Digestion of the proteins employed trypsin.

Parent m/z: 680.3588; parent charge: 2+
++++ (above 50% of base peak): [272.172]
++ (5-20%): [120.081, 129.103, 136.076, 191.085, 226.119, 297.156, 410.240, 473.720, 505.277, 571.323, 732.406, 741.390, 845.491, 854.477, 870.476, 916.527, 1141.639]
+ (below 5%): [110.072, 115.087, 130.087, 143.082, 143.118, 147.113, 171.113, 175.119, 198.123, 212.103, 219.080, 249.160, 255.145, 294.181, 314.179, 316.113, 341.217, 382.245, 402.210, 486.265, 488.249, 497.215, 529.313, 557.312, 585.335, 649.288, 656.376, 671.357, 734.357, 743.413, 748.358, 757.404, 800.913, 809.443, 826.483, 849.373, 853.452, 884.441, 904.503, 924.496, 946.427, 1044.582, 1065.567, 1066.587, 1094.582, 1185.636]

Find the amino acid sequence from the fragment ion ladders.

The precursor sits at m/z 680.3588 with charge 2+, so the neutral mass is 1358.703 Da.

y series, C-terminal end first, starting from the mass of water plus a proton (19.018):
y1 175.119: +156.101 = R
y2 272.172: +97.053 = P
y4 486.265: +214.093 = a gap, perhaps D + V
y5 585.335: +99.070 = V
y6 732.406: +147.071 = F
y7 845.491: +113.085 = L/I
y8 916.527: +71.036 = A
y9 1044.582: +128.055 = Q
y10 1141.639: +97.057 = P
Remaining mass between the last y ion and MH+: 218.07 = a gap, perhaps A + M(+15.99), or M + S

The steps fix <gap 218.07>PQALFV<gap 214.093>PR, where a mass stands for residues that they leave open. Read L as L or I.

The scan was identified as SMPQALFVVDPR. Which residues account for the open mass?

Gap 218.07 -> SM (218.073)
Gap 214.093 -> VD (214.095)
Peptide mass: 1358.702 Da (calculated).

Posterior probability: 0.99
Fragment ions: 120.081 [imm. F]; 175.119 [y1]; 191.085 [a2]; 198.123 [internal PQ-CO]; 219.080 [b2]; 226.119 [internal PQ]; 255.145 [y2-NH3]; 272.172 [y2]; 297.156 [internal PQA]; 410.240 [internal PQAL]; 486.265 [y4]; 497.215 [b5-H2O]; 557.312 [internal PQALF]; 571.323 [y10++]; 585.335 [y5]; 656.376 [internal PQALFV]; 671.357 [p-H2O++]; 732.406 [y6]; 845.491 [y7]; 916.527 [y8]; 1044.582 [y9]; 1141.639 [y10]